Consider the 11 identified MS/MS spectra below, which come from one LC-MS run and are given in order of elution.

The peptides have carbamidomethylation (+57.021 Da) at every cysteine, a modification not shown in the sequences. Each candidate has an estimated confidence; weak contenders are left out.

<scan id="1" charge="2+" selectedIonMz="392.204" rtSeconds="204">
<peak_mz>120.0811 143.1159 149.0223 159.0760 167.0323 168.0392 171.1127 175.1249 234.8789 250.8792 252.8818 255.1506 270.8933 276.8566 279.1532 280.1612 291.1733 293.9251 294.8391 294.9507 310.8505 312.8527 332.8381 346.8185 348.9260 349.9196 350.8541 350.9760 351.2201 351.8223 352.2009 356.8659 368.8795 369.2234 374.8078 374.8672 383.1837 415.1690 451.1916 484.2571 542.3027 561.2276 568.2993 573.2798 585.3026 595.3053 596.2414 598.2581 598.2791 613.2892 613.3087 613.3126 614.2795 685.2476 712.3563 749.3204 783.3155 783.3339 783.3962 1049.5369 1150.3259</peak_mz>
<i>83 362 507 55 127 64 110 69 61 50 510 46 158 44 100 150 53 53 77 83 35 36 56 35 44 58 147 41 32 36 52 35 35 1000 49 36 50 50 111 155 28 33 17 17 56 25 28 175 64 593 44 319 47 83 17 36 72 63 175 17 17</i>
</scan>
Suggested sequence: AVEDPPR (high)
Assigned peaks:
  369.2234 y3
  613.2892 y5
  143.1159 a2
  783.3962 precursor
  484.2571 y4
  171.1127 b2
  352.2009 y3-NH3
  712.3563 y6

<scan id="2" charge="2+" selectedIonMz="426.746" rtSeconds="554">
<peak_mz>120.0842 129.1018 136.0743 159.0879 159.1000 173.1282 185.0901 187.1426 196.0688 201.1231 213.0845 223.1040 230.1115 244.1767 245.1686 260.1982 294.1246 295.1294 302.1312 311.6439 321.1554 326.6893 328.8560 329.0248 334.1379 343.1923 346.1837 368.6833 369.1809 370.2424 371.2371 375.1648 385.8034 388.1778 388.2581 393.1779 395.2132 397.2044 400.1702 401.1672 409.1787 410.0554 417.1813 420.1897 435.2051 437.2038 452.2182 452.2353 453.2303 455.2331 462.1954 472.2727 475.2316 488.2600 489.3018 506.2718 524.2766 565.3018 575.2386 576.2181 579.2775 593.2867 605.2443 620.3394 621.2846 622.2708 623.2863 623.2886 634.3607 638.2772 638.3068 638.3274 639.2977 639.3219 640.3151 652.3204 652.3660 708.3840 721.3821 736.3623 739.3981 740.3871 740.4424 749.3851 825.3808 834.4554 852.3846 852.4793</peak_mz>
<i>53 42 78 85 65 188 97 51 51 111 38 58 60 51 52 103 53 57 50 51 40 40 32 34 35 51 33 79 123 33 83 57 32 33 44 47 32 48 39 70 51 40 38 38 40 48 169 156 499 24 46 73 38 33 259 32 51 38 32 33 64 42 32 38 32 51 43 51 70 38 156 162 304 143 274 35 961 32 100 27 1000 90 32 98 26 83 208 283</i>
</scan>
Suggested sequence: LSYTQLK (very high)
Assigned peaks:
  739.3981 y6
  652.3660 y5
  852.4793 precursor
  489.3018 y4
  173.1282 a2
  201.1231 b2
  260.1982 y2
  721.3821 y6-H2O
  136.0743 Imm-Y
  472.2727 y4-NH3
  634.3607 y5-H2O
  375.1648 int. YTQ-H2O
  393.1779 int. YTQ
  388.2581 y3
  129.1018 y1-H2O
  593.2867 b5
  326.6893 y5 2+
  565.3018 a5
  370.2424 y3-H2O

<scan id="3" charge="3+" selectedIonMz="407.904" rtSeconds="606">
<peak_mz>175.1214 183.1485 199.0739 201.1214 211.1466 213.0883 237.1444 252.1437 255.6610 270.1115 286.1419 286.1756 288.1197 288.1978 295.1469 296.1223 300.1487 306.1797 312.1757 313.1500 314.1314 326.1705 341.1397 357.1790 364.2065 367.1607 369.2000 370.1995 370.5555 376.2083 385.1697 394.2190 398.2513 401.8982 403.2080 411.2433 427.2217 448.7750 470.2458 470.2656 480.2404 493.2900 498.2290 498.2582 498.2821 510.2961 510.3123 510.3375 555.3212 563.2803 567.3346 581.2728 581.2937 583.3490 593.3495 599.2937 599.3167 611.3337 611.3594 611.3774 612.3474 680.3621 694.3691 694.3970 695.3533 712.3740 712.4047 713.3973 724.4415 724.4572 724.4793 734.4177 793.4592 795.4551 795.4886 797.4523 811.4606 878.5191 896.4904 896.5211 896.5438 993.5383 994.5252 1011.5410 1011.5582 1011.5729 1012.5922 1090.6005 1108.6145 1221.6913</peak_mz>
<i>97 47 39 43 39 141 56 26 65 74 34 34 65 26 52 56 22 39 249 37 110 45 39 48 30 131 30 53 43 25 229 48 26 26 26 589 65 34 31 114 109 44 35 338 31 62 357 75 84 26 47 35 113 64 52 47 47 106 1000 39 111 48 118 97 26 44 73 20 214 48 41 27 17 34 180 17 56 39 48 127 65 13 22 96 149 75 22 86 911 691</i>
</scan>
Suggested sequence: LPDTAITVVHR (very high)
Assigned peaks:
  611.3594 y5
  1108.6145 y10
  1221.6913 precursor
  411.2433 y3
  510.3123 y4
  498.2582 b5
  312.1757 y2
  385.1697 int. PDTA
  724.4415 y6
  795.4886 y7
  1011.5582 y9
  213.0883 int. PD
  896.5211 y8
  694.3691 b7-H2O
  480.2404 b5-H2O
  611.3337 b6
  175.1214 y1
  1090.6005 y10-H2O
  427.2217 b4
  255.6610 y4 2+
  288.1197 int. DTA
  583.3490 a6
  811.4606 b8
  295.1469 y2-NH3
  593.3495 y5-H2O
  394.2190 y3-NH3
  183.1485 a2
  326.1705 b3
  712.3740 b7
  493.2900 y4-NH3
  201.1214 int. TV
  306.1797 y5 2+
  211.1466 b2
  878.5191 y8-H2O
  286.1756 int. TAI
  448.7750 y8 2+
  398.2513 y7 2+
  401.8982 precursor-H2O 3+
  994.5252 y9-NH3
  793.4592 b8-H2O
  993.5383 y9-H2O

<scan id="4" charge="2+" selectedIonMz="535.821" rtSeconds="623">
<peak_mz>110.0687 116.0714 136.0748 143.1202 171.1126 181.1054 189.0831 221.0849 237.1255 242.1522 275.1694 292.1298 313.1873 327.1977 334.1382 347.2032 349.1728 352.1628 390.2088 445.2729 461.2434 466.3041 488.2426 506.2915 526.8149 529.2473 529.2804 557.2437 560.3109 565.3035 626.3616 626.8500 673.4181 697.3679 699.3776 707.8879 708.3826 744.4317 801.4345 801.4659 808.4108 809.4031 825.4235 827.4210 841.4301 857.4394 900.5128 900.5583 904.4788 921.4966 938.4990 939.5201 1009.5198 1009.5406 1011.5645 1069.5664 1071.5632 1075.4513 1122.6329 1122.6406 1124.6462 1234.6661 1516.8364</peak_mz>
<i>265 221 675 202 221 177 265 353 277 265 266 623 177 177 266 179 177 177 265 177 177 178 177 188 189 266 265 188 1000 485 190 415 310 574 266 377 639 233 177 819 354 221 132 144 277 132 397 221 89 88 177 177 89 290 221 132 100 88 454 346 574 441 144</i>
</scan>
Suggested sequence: AVVGAIVAGASR (very high)
Assigned peaks:
  560.3109 y6
  801.4659 y9
  900.5128 y10
  390.2088 y4
  744.4317 y8
  171.1126 b2
  143.1202 a2
  526.8149 precursor-H2O 2+
  327.1977 b4
  461.2434 y5
Probable co-eluting peptide: STYQLALQHDVAAGK, 3+, precursor 534.62. Ions: y3 275.1694, y5 445.2729, y9 938.4990, y10 1009.5406

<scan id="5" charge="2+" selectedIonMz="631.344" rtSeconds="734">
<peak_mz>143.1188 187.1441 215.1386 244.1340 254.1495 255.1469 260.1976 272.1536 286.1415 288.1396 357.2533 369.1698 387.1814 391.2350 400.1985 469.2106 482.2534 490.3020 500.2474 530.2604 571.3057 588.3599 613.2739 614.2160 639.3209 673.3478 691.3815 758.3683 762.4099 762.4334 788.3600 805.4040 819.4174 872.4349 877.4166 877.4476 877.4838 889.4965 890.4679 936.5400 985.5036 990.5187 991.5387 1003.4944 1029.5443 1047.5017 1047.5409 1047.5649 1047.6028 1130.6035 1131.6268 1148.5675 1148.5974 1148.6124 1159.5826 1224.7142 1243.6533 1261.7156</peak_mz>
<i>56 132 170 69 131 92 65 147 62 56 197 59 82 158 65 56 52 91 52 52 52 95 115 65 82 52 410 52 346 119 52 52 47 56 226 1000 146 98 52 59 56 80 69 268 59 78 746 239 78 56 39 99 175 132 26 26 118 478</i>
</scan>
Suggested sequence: ITGIDAGSGVMLK (very high)
Assigned peaks:
  877.4476 y9
  1047.5409 y11
  691.3815 y7
  762.4099 y8
  1148.5974 y12
  215.1386 b2
  391.2350 y3
  187.1441 a2
  254.1495 b3-H2O
  490.3020 y4
  990.5187 y10
  260.1976 y2
  1029.5443 y11-H2O
  1130.6035 y12-H2O
  482.2534 b5-H2O
  571.3057 b6

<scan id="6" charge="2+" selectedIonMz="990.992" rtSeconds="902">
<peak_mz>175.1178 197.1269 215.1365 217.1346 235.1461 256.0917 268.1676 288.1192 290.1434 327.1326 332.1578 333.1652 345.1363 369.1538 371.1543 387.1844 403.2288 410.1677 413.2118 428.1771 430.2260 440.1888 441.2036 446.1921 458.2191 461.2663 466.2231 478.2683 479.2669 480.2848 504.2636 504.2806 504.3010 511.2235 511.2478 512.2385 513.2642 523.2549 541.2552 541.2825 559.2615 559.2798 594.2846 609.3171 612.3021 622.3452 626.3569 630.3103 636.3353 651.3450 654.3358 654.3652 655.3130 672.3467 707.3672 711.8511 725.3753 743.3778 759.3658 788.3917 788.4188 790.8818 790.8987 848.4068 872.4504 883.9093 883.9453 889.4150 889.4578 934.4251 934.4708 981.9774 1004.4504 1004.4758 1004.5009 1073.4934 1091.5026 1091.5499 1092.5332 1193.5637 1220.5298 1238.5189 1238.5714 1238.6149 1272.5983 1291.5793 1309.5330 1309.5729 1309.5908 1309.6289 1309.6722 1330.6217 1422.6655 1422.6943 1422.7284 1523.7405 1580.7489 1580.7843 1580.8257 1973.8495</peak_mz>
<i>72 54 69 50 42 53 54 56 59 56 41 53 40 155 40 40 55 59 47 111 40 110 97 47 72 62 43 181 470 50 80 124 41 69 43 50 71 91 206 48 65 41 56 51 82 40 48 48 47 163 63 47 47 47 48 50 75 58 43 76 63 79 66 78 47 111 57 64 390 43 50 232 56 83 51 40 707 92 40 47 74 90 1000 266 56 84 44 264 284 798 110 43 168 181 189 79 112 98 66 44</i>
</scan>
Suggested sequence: ITADGTLAFSDTHFTLDR (very high)
Assigned peaks:
  1238.5714 y10
  1309.6289 y11
  1091.5026 y9
  889.4578 y7
  981.9774 precursor-H2O 2+
  541.2552 b6-H2O
  1422.6943 y12
  651.3450 y5
  504.2806 y4
  883.9093 y16 2+
  1580.7843 y14
  1004.4758 y8
  790.8818 y14 2+
  1523.7405 y13
  848.4068 y15 2+
  788.3917 y6
  725.3753 b8-H2O
  458.2191 b5
  175.1178 y1
  215.1365 b2
  654.3358 b7-H2O
  290.1434 y2
  288.1192 int. TAD
  403.2288 y3
  197.1269 b2-H2O
  268.1676 b3-H2O
  711.8511 y12 2+
  1193.5637 b12
  655.3130 y11 2+
  672.3467 b7
  872.4504 b9-H2O
  1330.6217 b13
  559.2798 b6
  345.1363 int. TADG
  387.1844 int. DGTL
  430.2260 a5
  1073.4934 y9-H2O
  1092.5332 b11

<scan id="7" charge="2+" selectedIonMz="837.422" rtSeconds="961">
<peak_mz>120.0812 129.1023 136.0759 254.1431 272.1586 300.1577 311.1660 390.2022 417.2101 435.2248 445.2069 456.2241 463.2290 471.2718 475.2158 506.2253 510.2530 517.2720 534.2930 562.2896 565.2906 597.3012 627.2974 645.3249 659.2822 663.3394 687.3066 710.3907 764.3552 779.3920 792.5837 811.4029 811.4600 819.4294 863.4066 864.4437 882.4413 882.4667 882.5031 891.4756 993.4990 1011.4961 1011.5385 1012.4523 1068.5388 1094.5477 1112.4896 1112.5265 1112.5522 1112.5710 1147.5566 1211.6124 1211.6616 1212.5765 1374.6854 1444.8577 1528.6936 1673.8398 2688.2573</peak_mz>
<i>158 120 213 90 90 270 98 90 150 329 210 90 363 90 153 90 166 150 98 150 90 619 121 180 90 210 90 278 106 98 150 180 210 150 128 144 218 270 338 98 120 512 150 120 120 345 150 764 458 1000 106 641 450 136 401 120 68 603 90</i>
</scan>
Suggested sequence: EGLYVTEATISSTFR (very high)
Assigned peaks:
  1211.6124 y11
  597.3012 y5
  1673.8398 precursor
  1011.4961 y9
  1112.5522 y10
  1374.6854 y12
  1094.5477 y10-H2O
  710.3907 y6
  300.1577 b3
  882.4667 y8
  136.0759 Imm-Y
  445.2069 b4-H2O
  663.3394 b6
  645.3249 b6-H2O
  120.0812 Imm-F
  562.2896 b5
  864.4437 y8-H2O
  863.4066 b8
  993.4990 y9-H2O
  534.2930 a5
  272.1586 a3

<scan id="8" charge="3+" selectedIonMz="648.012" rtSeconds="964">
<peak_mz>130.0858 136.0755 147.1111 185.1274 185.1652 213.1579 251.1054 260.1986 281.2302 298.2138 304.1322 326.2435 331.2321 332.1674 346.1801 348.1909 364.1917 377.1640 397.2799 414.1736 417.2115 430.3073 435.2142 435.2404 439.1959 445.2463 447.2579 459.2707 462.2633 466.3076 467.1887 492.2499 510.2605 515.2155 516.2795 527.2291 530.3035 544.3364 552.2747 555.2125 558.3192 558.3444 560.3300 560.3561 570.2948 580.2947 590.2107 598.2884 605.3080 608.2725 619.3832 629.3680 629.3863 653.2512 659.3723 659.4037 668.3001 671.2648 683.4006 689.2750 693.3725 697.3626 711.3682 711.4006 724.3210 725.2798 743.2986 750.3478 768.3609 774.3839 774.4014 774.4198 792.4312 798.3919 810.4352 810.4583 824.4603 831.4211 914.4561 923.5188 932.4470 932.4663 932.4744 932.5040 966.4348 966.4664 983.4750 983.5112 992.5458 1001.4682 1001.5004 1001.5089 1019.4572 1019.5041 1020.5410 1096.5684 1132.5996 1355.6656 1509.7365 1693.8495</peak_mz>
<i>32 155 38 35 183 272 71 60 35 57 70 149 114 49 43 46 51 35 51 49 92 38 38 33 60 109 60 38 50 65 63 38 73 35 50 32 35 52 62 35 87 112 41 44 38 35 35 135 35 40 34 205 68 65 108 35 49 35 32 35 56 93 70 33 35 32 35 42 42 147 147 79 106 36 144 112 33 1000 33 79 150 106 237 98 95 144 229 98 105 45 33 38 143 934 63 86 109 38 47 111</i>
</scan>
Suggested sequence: VLLAYSYISTGDDNVAIK (very high)
Assigned peaks:
  831.4211 y8
  1019.5041 y10
  213.1579 b2
  629.3680 b6-H2O
  185.1652 a2
  136.0755 Imm-Y
  326.2435 b3
  774.4014 y7
  810.4352 b7
  331.2321 y3
  1132.5996 y11
  659.3723 y6
  932.4663 y9
  792.4312 b7-H2O
  992.5458 b9-H2O
  923.5188 b8
  510.2605 y10 2+
  260.1986 y2
  298.2138 int. LLA
  544.3364 y5
  397.2799 b4
  348.1909 int. LAY
  430.3073 y4
  147.1111 y1
  185.1274 int. LA
  914.4561 y9-H2O
  1001.5004 y10-H2O
  130.0858 y1-NH3

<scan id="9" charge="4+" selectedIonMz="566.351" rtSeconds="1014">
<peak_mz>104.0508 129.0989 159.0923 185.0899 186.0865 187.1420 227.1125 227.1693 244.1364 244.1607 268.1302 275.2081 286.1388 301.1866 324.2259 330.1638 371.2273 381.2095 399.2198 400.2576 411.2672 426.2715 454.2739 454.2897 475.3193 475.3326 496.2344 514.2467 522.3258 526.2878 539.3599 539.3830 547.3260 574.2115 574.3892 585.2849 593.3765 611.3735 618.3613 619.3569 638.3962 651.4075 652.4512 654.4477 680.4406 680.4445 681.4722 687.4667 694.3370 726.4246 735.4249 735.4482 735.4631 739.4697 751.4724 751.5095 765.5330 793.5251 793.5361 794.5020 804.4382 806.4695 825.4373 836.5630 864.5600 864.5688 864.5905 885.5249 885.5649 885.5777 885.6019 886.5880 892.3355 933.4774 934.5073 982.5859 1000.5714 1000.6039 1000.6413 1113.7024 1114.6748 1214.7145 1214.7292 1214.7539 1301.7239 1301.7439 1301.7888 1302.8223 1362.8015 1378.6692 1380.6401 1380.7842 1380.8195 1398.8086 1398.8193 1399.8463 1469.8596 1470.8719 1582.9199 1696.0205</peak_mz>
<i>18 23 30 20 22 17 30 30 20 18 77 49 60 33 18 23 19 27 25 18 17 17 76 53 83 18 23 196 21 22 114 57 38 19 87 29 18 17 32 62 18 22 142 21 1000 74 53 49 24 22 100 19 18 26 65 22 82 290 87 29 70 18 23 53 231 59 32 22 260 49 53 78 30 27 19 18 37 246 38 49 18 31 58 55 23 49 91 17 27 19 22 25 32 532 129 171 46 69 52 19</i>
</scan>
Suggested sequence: SRPLIIIAPSTIDPTLVSLKK (very high)
Assigned peaks:
  793.5251 b7
  1000.6039 y9
  514.2467 int. PSTID
  652.4512 a6
  1398.8193 y13
  735.4249 y14 2+
  1301.7888 y12
  574.3892 y5
  475.3193 y4
  765.5330 a7
  268.1302 int. PST-H2O
  454.2739 b4
  680.4445 b6
  1470.8719 y14 M+1
  286.1388 int. PST
  864.5688 b8
  1214.7292 y11
  1582.9199 y15
  885.5777 y8
  1113.7024 y10
  687.4667 y6
  275.2081 y2
  1469.8596 y14
  1380.8195 y13-H2O
  227.1125 b2-NH3
  399.2198 int. PSTI
  330.1638 int. TID
  726.4246 y14-H2O 2+
  885.5249 b17-H2O 2+
  244.1364 b2
  1696.0205 y16
  982.5859 y9-H2O
  324.2259 int. PLI
  611.3735 int. PTLVSL

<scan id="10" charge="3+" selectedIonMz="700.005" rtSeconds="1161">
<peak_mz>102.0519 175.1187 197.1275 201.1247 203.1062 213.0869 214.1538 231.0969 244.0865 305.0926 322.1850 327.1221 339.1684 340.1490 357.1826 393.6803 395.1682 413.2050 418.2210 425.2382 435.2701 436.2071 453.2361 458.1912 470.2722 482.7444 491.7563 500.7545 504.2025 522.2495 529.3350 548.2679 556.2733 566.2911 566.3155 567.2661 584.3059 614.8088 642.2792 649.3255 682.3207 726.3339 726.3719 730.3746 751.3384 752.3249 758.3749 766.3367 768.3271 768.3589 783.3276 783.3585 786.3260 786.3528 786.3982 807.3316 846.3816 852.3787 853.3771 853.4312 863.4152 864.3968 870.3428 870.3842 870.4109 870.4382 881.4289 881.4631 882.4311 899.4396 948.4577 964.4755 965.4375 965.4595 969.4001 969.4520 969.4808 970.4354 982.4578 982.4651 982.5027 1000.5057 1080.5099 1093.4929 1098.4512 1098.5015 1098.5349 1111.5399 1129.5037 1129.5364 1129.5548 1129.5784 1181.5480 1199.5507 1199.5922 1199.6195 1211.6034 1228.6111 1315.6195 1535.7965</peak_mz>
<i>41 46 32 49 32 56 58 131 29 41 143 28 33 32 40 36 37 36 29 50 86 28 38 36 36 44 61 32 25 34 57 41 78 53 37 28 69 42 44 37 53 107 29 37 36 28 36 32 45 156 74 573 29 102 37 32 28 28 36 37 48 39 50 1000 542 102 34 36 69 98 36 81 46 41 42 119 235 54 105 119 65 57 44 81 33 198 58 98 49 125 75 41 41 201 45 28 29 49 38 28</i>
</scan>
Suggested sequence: QLDLNDSLTEVSGCMLFR (very high)
Assigned peaks:
  870.3842 y7
  783.3585 y6
  1199.5507 y10
  1098.5015 y9
  768.3589 b7-H2O
  322.1850 y2
  231.0969 int. TE
  1129.5364 b10
  969.4520 y8
  726.3339 y5
  786.3528 b7
  899.4396 b8
  1111.5399 b10-H2O
  435.2701 y3
  882.4311 b8-NH3
  584.3059 b5
  982.5027 b9-H2O
  214.1538 a2
  1000.5057 b9
  213.0869 int. TE-H2O
  566.2911 b5-H2O
  1228.6111 b11
  201.1247 int. SL
  175.1187 y1
  1080.5099 y9-H2O
  1181.5480 y10-H2O
  305.0926 int. SGC
  357.1826 b3
  1315.6195 b12
  453.2361 b4-NH3
  566.3155 y4
  853.3771 y7-NH3
  881.4289 b8-H2O
  339.1684 b3-H2O
  340.1490 b3-NH3
  766.3367 y6-NH3
  567.2661 b5-NH3
  852.3787 y7-H2O

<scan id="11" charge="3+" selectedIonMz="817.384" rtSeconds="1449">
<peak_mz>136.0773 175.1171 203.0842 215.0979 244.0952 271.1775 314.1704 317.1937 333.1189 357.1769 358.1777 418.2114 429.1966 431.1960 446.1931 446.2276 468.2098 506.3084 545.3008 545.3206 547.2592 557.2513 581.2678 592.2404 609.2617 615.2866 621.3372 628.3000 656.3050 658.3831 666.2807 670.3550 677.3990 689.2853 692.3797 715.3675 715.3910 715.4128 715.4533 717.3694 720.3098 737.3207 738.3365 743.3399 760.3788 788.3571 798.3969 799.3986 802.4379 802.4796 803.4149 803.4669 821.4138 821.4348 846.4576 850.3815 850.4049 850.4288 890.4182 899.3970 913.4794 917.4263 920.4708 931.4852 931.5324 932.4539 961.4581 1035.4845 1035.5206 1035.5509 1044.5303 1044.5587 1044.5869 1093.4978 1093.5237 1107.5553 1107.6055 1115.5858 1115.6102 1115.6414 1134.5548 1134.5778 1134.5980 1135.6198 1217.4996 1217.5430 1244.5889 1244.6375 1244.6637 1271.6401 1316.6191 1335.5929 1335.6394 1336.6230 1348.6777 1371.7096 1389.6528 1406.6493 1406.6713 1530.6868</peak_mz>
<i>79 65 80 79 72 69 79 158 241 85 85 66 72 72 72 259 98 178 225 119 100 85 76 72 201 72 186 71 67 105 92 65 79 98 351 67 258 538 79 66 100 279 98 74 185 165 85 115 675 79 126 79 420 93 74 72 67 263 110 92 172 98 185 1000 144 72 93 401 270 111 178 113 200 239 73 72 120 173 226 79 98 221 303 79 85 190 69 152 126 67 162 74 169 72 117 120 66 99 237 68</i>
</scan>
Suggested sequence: AMVESGNVQWDVVDVEADFALR (high)
Assigned peaks:
  821.4138 y7
  692.3797 y6
  1035.5206 y9
  1134.5778 y10
  1217.5430 b11
  621.3372 y5
  920.4708 y8
  506.3084 y4
  788.3571 b8
  1316.6191 b12
  803.4149 y7-H2O
  1348.6777 y12
  689.2853 b7
  899.3970 b9-NH3
  203.0842 b2
  314.1704 int. DVV
  429.1966 int. DVVD
  431.1960 b4
  271.1775 y2-NH3
  1530.6868 b14
  175.1171 y1

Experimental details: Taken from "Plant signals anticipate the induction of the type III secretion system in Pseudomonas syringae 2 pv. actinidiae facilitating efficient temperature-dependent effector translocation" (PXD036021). Species: Pseudomonas syringae. Experimental condition: material: culture supernatant (secretome); medium: hrp-inducing minimal medium (HIM). Cleaved with trypsin. The peptides were measured on TripleTOF 5600.